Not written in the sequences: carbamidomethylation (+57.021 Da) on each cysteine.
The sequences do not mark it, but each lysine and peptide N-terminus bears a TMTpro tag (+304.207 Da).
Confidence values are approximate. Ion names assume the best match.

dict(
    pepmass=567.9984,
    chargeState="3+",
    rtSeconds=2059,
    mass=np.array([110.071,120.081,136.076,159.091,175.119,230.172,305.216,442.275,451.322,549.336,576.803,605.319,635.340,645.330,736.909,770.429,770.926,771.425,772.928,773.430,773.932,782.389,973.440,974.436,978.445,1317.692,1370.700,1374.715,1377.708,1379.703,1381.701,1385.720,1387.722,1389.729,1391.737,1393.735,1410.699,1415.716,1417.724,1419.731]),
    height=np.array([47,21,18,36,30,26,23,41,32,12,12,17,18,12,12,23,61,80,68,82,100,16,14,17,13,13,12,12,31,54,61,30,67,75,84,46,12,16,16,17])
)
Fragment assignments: -
Candidate peptides: unknown
Precursor neutral mass: 1700.973 Da

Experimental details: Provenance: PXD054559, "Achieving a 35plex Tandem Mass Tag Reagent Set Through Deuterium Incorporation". Sample source (organism): Homo sapiens. Proteins were proteolysed with trypsin. Fragmentation was carried out by HCD.